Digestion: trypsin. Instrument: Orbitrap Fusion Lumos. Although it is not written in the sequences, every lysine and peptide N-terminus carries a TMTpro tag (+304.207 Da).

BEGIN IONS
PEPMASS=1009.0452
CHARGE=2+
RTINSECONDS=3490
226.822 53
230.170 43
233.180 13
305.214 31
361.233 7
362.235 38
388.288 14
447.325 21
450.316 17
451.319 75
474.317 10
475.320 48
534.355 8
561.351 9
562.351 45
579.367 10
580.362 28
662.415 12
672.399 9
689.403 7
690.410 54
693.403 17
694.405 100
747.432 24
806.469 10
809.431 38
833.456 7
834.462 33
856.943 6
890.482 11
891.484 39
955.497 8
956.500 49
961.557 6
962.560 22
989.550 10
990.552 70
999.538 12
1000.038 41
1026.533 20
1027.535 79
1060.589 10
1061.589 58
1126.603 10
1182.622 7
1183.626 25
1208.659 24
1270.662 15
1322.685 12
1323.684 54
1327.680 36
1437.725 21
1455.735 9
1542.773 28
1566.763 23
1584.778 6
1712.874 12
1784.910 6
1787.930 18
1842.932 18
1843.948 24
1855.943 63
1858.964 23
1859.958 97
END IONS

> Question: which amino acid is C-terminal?
Lysine, symbol K.

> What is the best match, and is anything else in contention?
{"GLSQGSGVAFDNEK": "99%"}

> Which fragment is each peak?
451.319 = y1+, 580.362 = y2+, 694.405 = y3+, 809.431 = y4+, 956.500 = y5+, 1027.535 = y6+, 1126.603 = y7+, 1183.626 = y8+, 1270.662 = y9+, 1327.680 = y10+, 1455.735 = y11+, 1542.773 = y12+, 362.235 = b1+, 475.320 = b2+, 562.351 = b3+, 690.410 = b4+, 747.432 = b5+, 834.462 = b6+, 891.484 = b7+, 990.552 = b8+, 1061.589 = b9+, 1208.659 = b10+, 1323.684 = b11+, 1437.725 = b12+, 1566.763 = b13+, 672.399 = b4-H2O+, 447.325 = a2+, 534.355 = a3+, 662.415 = a4+, 806.469 = a6+, 962.560 = a8+, 1000.038 = p-H2O++, 305.214 = whole tag

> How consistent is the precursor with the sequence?
The expected m/z is 1009.0459, making the error -0.7 ppm.

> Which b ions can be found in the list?
b1, b2, b3, b4, b5, b6, b7, b8, b9, b10, b11, b12 and b13.